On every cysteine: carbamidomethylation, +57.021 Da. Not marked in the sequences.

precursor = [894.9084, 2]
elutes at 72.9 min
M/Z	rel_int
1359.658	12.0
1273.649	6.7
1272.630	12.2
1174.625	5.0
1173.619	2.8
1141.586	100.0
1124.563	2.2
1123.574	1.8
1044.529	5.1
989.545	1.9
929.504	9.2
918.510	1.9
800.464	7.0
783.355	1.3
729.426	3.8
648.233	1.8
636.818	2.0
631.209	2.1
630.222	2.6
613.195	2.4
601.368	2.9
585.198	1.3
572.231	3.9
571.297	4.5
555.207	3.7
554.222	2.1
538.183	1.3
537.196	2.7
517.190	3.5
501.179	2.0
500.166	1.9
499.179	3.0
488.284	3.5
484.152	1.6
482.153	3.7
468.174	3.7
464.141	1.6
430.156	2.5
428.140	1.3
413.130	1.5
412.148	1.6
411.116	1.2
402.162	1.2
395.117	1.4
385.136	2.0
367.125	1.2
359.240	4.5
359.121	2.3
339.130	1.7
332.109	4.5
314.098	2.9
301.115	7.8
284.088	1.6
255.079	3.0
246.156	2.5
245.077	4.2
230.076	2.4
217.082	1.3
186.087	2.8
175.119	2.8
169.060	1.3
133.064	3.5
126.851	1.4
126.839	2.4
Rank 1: ANDESMPDEAQLELAR
ID confidence: confident, 99%
Mods: none
Formula: C72H117N21O30S
Theoretical neutral mass: 1787.7996 Da
Error: +1.5 ppm
Matched intensity: 77%
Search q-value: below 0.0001
Protein: Phenolphthiocerol/phthiocerol polyketide synthase subunit C (ppsC, P96202)
Observed mass: 1787.802 Da
Labelled peaks:
b2-NH3+ 169.060
y1+ 175.119
b2+ 186.087
ES internal 217.082
ND internal 230.076
DE internal 245.077
y2+ 246.156
b3-NH3+ 284.088
b3+ 301.115
DES-H2O internal 314.098
DES internal 332.109
NDE internal 359.121
y3+ 359.240
a4+ 402.162
b4-H2O+ 412.148
b4-NH3+ 413.130
b4+ 430.156
y4+ 488.284
b5-H2O+ 499.179
b5-NH3+ 500.166
b5+ 517.190
y10++ 571.297
y5+ 601.368
b6-H2O+ 630.222
b6-NH3+ 631.209
y11++ 636.818
b6+ 648.233
y6+ 729.426
y7+ 800.464
y8+ 929.504
y9+ 1044.529
y10-H2O+ 1123.574
y10-NH3+ 1124.563
y10+ 1141.586
y11+ 1272.630
y12+ 1359.658

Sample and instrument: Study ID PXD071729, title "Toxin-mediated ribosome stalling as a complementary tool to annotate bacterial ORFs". The biological material was derived from Mycobacterium tuberculosis H37Rv. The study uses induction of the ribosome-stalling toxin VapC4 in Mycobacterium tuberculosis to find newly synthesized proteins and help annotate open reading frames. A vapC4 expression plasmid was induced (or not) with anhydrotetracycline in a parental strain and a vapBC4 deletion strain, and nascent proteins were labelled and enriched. The peptides come from proteins digested with trypsin. Instrument of acquisition: Orbitrap Eclipse.